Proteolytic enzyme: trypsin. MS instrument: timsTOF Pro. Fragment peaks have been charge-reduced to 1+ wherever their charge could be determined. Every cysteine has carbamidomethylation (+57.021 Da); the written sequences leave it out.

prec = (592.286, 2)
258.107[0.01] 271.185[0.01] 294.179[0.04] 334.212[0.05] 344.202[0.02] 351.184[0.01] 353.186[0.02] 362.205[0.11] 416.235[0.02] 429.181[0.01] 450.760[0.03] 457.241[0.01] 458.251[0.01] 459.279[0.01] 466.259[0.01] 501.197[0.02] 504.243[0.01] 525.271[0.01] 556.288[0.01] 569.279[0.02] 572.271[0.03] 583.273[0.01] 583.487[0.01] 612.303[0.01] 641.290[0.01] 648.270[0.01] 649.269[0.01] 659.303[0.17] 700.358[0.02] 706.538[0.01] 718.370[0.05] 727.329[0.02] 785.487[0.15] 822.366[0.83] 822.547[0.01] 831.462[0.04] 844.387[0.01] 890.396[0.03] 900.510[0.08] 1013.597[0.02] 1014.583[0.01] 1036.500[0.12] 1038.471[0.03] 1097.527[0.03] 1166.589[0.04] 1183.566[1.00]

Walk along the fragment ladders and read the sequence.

The precursor ion (m/z 592.286, charge 2+) has a neutral mass of 1182.557 Da.

y series from the C-terminal end, starting value H2O + H+ (19.018):
y2 294.179: +275.161 = tentatively F + K, order unknown
y3 457.241: +163.062 = Y
y4 572.271: +115.030 = D
y5 659.303: +87.032 = S
y6 822.366: +163.063 = Y
y? 1036.500: +214.134 = tentatively L/I + T, order unknown
What remains between the final y ion and the whole peptide (MH+)? 147.06 = F

b fragments, read from the N-terminus, starting with one proton (1.007):
b? 362.205: +361.198 = a gap, not read here
b? 525.271: +163.066 = Y
b? 612.303: +87.032 = S
b? 727.329: +115.026 = D
b? 890.396: +163.067 = Y
Remainder from the last b ion to MH+ minus water: 275.16 = tentatively F + K, order unknown

From these steps alone: F{214.134}YSDY{275.161}.

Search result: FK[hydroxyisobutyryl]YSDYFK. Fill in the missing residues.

- K[hydroxyisobutyryl]: calculated 214.132, observed 214.134
- FK: calculated 275.163, observed 275.161
Whole peptide: calculated 1182.560 Da, measured 1182.557.

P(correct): 0.90
Fragment annotation: y2 294.179; a2 334.212; b2 362.205; y3 457.241; b3 525.271; y4 572.271; b4 612.303; y5-H2O 641.290; y5 659.303; b5 727.329; y6 822.366; b6 890.396; y7 1036.500; parent 1183.566